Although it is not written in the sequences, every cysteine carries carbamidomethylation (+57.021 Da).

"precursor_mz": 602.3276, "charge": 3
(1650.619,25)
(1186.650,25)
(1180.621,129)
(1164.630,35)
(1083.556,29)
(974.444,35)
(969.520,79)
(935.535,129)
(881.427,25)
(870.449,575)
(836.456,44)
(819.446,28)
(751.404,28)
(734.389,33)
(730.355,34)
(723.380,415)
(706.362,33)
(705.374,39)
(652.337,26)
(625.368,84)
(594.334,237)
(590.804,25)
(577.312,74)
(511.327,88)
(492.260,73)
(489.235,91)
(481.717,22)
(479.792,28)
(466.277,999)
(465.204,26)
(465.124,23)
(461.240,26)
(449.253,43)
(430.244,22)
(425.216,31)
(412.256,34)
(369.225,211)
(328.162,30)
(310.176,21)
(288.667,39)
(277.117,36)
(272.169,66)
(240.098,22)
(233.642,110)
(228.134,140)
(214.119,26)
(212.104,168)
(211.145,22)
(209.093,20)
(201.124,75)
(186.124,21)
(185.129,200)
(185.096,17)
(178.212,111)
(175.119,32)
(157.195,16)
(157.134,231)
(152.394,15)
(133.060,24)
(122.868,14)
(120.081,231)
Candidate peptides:
1. AIINVNPNVFEQPPPR: very high
Modified residues: none
Formula: C82H129N23O23
Monoisotopic mass: 1803.9632 Da
Cleavages seen: 13 of 15
Precursor neutral mass: 1803.961 Da
What each peak is:
ion	m/z
y4	466.277
y7	870.449
y6	723.380
y5	594.334
a2	157.134
immonium F	120.081
y3	369.225
b2	185.129
int. NP	212.104
int. IN	228.134
y10	1180.621
b9	935.535
y4^2	233.642
b5	511.327
b6	625.368
y8	969.520
y5-NH3	577.312
y2	272.169
b8	836.456
y4-NH3	449.253
y6-H2O	705.374
int. FE	277.117
b4	412.256
y6-NH3	706.362
y1	175.119
int. NVNP	425.216
int. NVN	328.162
y9	1083.556
b8-NH3	819.446
int. NV	214.119
y10^2	590.804
int. NV-CO	186.124

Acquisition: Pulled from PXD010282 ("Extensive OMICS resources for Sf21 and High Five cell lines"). The study's record names Spodoptera frugiperda and Trichoplusia ni. Sample details: strain: High Five; material: cells; extract: tryptic peptides, high pH reversed-phase prefractionated; method: MaxQuant Andromeda peak list, HCD FTMS. The enzyme used for digestion was trypsin. Charge deconvolution was applied to those fragments whose charge was readable.